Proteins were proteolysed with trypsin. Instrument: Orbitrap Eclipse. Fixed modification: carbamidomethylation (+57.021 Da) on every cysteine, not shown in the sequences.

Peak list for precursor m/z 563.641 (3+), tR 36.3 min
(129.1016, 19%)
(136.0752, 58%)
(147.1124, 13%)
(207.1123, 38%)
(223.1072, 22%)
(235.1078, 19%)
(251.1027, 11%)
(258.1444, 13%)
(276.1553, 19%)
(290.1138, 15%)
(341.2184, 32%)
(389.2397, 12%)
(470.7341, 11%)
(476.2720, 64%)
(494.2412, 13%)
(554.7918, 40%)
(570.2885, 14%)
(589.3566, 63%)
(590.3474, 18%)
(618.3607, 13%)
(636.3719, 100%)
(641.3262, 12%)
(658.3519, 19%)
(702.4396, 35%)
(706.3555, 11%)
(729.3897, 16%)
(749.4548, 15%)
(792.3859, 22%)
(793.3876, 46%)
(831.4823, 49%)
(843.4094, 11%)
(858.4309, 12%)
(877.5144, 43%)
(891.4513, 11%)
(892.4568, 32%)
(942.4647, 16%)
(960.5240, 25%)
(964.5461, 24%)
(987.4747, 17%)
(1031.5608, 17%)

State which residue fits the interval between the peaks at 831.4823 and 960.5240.
It works out to 129.0417, which fits glutamate (E) (residue mass 129.0426).

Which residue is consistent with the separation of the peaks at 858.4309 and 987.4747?
Between the peaks lies a gap of 129.0438, matching glutamate (E), for which the residue mass is 129.0426.

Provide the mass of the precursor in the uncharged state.
The neutral mass is 1687.901 Da, from (m/z − 1.00728) × 3.

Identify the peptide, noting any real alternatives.
#1 KKSDAQAEEIISIEK: 99%

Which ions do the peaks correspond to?
b2(2+) = 129.1016, y1 = 147.1124, y2-18 = 258.1444, y2 = 276.1553, y3 = 389.2397, y4 = 476.2720, b9(2+) = 494.2412, y5 = 589.3566, b6-17 = 641.3262, b6 = 658.3519, y6 = 702.4396, b7 = 729.3897, y7 = 831.4823, b8 = 858.4309, y8 = 960.5240, b9 = 987.4747, y9 = 1031.5608
Likely interfering peptide: YSGALPPTPPK, charge 2, m/z 564.31; its peaks: b2 = 251.1027, y3 = 341.2184, y6 = 636.3719, y7 = 749.4548, y9 = 877.5144, y10 = 964.5461